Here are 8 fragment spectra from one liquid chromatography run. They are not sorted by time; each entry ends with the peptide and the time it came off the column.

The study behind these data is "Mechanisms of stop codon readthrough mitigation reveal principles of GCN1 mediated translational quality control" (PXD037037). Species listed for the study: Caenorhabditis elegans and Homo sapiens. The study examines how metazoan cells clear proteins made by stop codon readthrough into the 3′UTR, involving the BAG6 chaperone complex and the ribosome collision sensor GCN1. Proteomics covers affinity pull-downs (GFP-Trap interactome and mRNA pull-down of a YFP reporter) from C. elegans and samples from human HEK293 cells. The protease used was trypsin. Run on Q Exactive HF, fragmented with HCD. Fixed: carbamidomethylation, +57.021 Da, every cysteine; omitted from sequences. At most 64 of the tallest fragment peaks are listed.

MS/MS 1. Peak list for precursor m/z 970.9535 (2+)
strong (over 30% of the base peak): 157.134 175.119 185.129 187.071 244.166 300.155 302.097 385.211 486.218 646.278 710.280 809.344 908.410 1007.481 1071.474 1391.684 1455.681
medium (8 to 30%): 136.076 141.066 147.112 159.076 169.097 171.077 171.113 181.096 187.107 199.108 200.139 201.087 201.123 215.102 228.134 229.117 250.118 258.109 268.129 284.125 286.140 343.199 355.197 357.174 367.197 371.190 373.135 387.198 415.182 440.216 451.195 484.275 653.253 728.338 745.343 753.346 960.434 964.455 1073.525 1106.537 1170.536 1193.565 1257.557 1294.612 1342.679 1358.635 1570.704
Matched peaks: 136.076 is immonium Y | 157.134 is a2 | 159.076 is internal DA-28 | 169.097 is internal SV-18 | 171.113 is internal PT-28 | 175.119 is y1 | 181.096 is internal PT-18 | 185.129 is b2 | 187.071 is internal DA | 187.107 is internal SV | 199.108 is internal PT | 201.123 is internal LD-28 | 229.117 is internal LD | 268.129 is internal PTS-18 | 284.125 is internal ADP | 286.140 is internal PTS | 300.155 is b3 | 302.097 is internal DAD | 343.199 is a4 | 371.190 is b4 | 387.198 is y3-64 | 415.182 is internal LDAD | 451.195 is y3 | 484.275 is internal PTSVV | 486.218 is b5 | 646.278 is y6-64 | 653.253 is y5 | 710.280 is y6 | 728.338 is y13^2+ | 745.343 is y7-64 | 753.346 is b8-18 | 809.344 is y7 | 908.410 is y8-64 | 1007.481 is y9-64 | 1071.474 is y9 | 1170.536 is y10 | 1257.557 is y11 | 1358.635 is y12 | 1391.684 is y13-64 | 1455.681 is y13 | 1570.704 is y14
Proposed sequence: ALDADPTSVVYVGSDM(ox)ER
Probability: 0.95
Elution time: 105.5 minutes

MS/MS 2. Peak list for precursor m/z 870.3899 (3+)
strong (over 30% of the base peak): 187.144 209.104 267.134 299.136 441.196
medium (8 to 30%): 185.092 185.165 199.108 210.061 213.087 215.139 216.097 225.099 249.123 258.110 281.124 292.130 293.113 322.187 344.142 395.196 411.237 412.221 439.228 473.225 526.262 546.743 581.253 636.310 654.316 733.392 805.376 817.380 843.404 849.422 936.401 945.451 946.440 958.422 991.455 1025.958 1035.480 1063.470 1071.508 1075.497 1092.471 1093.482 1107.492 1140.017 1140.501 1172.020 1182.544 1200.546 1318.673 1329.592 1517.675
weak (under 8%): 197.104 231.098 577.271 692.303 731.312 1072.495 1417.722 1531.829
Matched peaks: 187.144 is a2 | 197.104 is internal SH-28 | 213.087 is internal TE-18 | 215.139 is b2 | 216.097 is internal SQ | 225.099 is internal SH | 231.098 is internal TE | 249.123 is y2-18 | 267.134 is y2 | 292.130 is internal QY | 293.113 is internal YE | 411.237 is a4 | 439.228 is b4 | 473.225 is b8^2+ | 526.262 is b5 | 546.743 is b9^2+ | 577.271 is internal RQYE | 581.253 is b10-18^2+ | 636.310 is b6-18 | 654.316 is b6 | 817.380 is b7 | 843.404 is y6 | 945.451 is b8 | 958.422 is y7 | 1025.958 is b17^2+ | 1071.508 is y8 | 1092.471 is b9 | 1093.482 is b9 isotope | 1107.492 is b18^2+ | 1172.020 is b19^2+ | 1182.544 is y9-18 | 1200.546 is y9 | 1329.592 is y10 | 1517.675 is y12
Proposed sequence: TISHSQYQM(ox)STEEIDRQYETF
Probability: 0.99
Elution time: 90.2 minutes

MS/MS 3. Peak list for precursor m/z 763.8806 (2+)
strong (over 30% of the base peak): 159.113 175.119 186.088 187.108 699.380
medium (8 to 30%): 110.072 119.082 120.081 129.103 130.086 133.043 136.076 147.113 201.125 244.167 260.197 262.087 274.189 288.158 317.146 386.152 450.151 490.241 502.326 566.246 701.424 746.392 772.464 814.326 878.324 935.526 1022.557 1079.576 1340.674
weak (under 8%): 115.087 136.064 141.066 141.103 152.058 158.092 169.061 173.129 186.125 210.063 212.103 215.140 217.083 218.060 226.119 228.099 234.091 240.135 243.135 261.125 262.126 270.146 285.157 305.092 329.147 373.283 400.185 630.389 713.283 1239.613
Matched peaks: 129.103 is y1-18 | 130.086 is y1-17 | 133.043 is immonium C(cam) | 136.076 is immonium Y | 147.113 is y1 | 159.113 is a2 | 187.108 is b2 | 260.197 is y2 | 270.146 is b3-18 | 288.158 is b3 | 305.092 is internal CGS | 329.147 is internal AQE | 373.283 is y3 | 400.185 is internal AAQE | 502.326 is y4 | 630.389 is y5 | 701.424 is y6 | 772.464 is y7 | 935.526 is y8 | 1022.557 is y9 | 1079.576 is y10 | 1239.613 is y11 | 1340.674 is y12
Proposed sequence: SVTCGSYAAQEIIK
Probability: 0.99
Elution time: 83.2 minutes

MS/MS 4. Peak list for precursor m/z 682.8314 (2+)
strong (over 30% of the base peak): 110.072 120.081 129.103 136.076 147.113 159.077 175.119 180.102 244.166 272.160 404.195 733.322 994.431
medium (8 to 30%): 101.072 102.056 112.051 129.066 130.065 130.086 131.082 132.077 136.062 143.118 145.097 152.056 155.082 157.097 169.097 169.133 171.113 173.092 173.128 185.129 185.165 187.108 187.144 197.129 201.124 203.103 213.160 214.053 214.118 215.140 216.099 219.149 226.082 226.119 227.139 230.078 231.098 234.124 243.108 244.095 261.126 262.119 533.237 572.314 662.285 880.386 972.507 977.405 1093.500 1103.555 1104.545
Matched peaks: 102.056 is immonium E | 120.081 is immonium F | 129.103 is y1-18 | 130.086 is y1-17 | 131.082 is a2 | 147.113 is y1 | 159.077 is b2 | 185.129 is internal AL | 185.165 is internal LV-28 | 213.160 is internal LV | 214.118 is internal VN | 227.139 is y2-17 | 234.124 is internal NF-28 | 244.166 is y2 | 262.119 is internal NF | 272.160 is b3 | 404.195 is y3 | 533.237 is y4 | 662.285 is y5 | 733.322 is y6 | 880.386 is y7 | 977.405 is y8-17 | 994.431 is y8 | 1093.500 is y9
Proposed sequence: SALVNFAEECPK
Probability: 0.99
Elution time: 90.4 minutes

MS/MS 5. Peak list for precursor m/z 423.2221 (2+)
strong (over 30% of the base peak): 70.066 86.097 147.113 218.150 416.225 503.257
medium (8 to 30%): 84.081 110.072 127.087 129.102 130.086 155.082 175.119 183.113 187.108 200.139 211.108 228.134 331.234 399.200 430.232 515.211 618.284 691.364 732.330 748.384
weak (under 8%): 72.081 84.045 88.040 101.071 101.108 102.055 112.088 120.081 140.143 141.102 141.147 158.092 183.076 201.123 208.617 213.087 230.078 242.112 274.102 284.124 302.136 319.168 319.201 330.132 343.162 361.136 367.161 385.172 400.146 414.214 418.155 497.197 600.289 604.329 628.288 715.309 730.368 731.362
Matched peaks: 70.066 is immonium P | 84.045 is immonium E-18 | 84.081 is immonium K-17 | 86.097 is immonium L/I | 101.108 is immonium K | 102.055 is immonium E | 127.087 is a2 | 129.102 is y1-18 | 130.086 is y1-17 | 147.113 is y1 | 155.082 is b2 | 200.139 is y2-18 | 201.123 is y2-17 | 218.150 is y2 | 242.112 is b3 | 274.102 is internal SGE | 331.234 is y3 | 361.136 is internal SSGE | 414.214 is prec-18^2+ | 497.197 is b6-18 | 515.211 is b6 | 604.329 is y6 | 628.288 is b7 | 691.364 is y7 | 730.368 is y8-18 | 731.362 is y8-17 | 748.384 is y8
Proposed sequence: PGSSGEIAK
Probability: 0.99
Elution time: 11.7 minutes

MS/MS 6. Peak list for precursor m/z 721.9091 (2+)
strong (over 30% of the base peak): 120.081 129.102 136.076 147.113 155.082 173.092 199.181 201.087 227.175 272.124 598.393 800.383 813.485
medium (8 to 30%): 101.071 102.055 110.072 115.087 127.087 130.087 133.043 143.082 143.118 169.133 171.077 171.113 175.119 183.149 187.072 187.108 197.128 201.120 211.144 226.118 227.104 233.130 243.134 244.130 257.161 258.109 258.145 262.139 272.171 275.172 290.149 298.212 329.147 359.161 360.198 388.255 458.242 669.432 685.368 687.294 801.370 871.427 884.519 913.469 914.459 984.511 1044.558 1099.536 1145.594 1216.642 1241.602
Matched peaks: 101.071 is immonium Q | 129.102 is y1-18 | 130.087 is y1-17 | 133.043 is immonium C(cam) | 147.113 is y1 | 199.181 is a2 | 227.175 is b2 | 257.161 is y2-18 | 258.145 is y2-17 | 275.172 is y2 | 298.212 is b3 | 388.255 is y3 | 598.393 is y5 | 669.432 is y6 | 813.485 is y8 | 884.519 is y9 | 1044.558 is y10 | 1145.594 is y11 | 1216.642 is y12
Proposed sequence: LLATCAGSAPLLQK
Probability: 0.99
Elution time: 97.0 minutes

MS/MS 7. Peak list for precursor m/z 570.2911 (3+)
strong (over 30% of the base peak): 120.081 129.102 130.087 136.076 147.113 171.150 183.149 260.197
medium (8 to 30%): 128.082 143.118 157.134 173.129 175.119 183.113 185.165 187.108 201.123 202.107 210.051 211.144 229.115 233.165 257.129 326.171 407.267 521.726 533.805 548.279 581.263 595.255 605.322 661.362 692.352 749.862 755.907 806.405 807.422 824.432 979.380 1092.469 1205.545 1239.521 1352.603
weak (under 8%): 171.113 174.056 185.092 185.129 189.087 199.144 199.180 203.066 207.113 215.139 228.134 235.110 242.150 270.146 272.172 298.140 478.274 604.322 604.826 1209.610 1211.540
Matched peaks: 120.081 is immonium F | 129.102 is y1-18 | 130.087 is y1-17 | 147.113 is y1 | 183.149 is a2 | 203.066 is internal DS | 211.144 is b2 | 260.197 is y2 | 326.171 is b3 | 407.267 is y3 | 521.726 is b9^2+ | 533.805 is y8^2+ | 595.255 is b10^2+ | 692.352 is y11^2+ | 749.862 is y12^2+ | 806.405 is y13^2+
Proposed sequence: PLDSDDERNFLFLK
Probability: 0.99
Elution time: 124.0 minutes

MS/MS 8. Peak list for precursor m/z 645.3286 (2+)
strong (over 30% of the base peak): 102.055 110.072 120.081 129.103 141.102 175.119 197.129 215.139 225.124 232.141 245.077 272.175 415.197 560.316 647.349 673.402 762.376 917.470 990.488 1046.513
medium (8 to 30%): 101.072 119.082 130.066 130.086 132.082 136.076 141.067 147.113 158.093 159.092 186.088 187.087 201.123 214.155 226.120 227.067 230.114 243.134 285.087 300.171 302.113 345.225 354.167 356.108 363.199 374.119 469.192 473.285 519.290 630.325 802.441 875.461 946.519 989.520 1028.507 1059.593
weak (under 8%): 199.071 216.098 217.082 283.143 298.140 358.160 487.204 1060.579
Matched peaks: 101.072 is immonium Q | 158.093 is y1-17 | 159.092 is immonium W | 175.119 is y1 | 272.175 is a2 | 300.171 is b2 | 363.199 is y3 | 415.197 is b3 | 519.290 is y5 | 630.325 is y6-17 | 647.349 is y6 | 762.376 is y7 | 875.461 is y8 | 990.488 is y9
Proposed sequence: LWDLN(deam)QGVSTR
Probability: 0.98
Likely co-fragmented peptide: ELEDELSQIGR [z=2] - 232.141 is y2 | 243.134 is b2 | 345.225 is y3 | 473.285 is y4 | 487.204 is b4 | 560.316 is y5 | 673.402 is y6 | 802.441 is y7 | 917.470 is y8 | 1046.513 is y9
Elution time: 98.4 minutes